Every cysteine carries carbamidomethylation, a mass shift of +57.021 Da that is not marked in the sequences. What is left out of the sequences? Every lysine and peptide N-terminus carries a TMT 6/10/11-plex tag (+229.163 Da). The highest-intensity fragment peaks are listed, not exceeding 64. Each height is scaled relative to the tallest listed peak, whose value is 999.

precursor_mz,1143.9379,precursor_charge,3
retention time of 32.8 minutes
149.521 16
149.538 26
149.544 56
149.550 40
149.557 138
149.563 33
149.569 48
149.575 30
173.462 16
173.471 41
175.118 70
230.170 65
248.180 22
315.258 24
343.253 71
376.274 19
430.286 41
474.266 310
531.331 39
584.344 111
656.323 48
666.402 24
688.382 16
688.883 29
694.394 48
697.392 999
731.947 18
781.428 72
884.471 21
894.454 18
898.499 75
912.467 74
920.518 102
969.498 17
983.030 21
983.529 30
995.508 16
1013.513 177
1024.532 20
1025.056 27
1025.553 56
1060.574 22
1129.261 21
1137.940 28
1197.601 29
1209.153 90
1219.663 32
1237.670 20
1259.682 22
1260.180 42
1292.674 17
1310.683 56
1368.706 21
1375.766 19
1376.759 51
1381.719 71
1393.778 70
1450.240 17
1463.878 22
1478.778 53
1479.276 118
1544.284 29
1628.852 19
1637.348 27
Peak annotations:
ion	m/z
y12 2+	697.392
y4	474.266
b7	1013.513
y10 2+	584.344
y23 2+	1209.153
y8	898.499
b6	912.467
b5	781.428
b11	1381.719
b1	343.253
y12	1393.778
y1	175.118
intact tag	230.170
y19 2+ M+1	1025.553
b10	1310.683
b12	1478.778
y12-NH3	1376.759
b4	694.394
y24 2+ M+1	1260.180
b2	430.286
b3	531.331
b9	1197.601
y29 2+	1544.284
y12-NH3 2+	688.883
precursor-H2O 3+	1137.940
y19 2+	1025.056
a1	315.258
a4	666.402
y24 2+	1259.682
y20 2+	1060.574
a6	884.471
y26 2+	1368.706
y12-H2O	1375.766
b6-H2O	894.454
y27 2+	1450.240
b10-H2O	1292.674
b7-H2O	995.508
y12-H2O 2+	688.382
Proposed peptides:
#1 LSTYSMTPSLAPSVGSLDPEIRPIVDGLER - very high
Modifications: only the fixed ones
Molecular formula: C148[13C]4H250N37[15N]O49S
Calculated monoisotopic mass: 3428.8064 Da
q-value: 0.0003
Source protein: Uncharacterized protein (CTHT_0068620, G0SH42)
Position in protein: 65-94

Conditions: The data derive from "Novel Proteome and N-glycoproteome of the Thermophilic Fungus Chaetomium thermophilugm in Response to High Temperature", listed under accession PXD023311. The sample material stems from Thermochaetoides thermophila. Recorded for this sample: strain: CGMCC 3.17990; material: mycelium; medium: CCM medium; time: 3 days growth; temperature: 30, 50 and 55 °C mixed in one TMT set; fraction: 8. Digestion: trypsin. How were the spectra acquired? On Q Exactive Plus, using HCD.